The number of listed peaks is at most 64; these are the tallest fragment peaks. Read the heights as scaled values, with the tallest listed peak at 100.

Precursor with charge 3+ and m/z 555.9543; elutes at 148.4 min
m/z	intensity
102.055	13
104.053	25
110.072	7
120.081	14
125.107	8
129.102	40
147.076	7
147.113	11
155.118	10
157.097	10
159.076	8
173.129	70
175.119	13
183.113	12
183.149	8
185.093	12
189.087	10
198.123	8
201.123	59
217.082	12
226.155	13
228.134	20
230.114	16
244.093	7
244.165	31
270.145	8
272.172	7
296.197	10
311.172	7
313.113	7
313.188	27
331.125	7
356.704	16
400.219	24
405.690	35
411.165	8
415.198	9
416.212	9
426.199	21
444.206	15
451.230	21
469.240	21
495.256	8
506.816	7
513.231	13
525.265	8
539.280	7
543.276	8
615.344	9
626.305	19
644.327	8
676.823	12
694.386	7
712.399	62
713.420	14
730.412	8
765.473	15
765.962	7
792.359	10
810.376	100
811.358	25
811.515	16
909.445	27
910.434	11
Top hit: LSLSEGGLVPSSKS[Phospho]PK [98%]
PTMs: phosphorylation on S14; Chemical formula: C69H121N18O27P; Mass error: +1.5 ppm; Explained intensity: 62%; Bond coverage: 8 of 15; Species: Homo sapiens; Precursor neutral mass: 1664.841 Da
Fragment assignments: 102.055 imm(E) | 129.102 y1-H2O | 147.113 y1 | 157.097 y3-H3PO4++ | 173.129 a2 | 183.113 b2-H2O | 185.093 internal-PS | 189.087 internal-SE-CO | 201.123 b2 | 217.082 internal-SE | 226.155 y2-H2O | 228.134 internal-GGL | 244.093 internal-EGG | 244.165 y2 | 296.197 b3-H2O | 313.188 y3-H3PO4 | 331.125 internal-SEGG | 356.704 y7-H3PO4++ | 400.219 internal-PSSK | 405.690 y7++ | 411.165 y3 | 615.344 y6-H3PO4 | 644.327 b7 | 676.823 y13++ | 712.399 y7-H3PO4 | 792.359 y7-H2O | 810.376 y7 | 909.445 y8

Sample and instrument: Biological source: Homo sapiens. Conditions of this sample: health: multiple myeloma; strain: MM.1S; extract: phosphopeptide enrichment (Fe3+-IMAC). The protein sample was treated with trypsin for digestion. The mass spectrometer used was Q Exactive Plus, with HCD as the fragmentation method.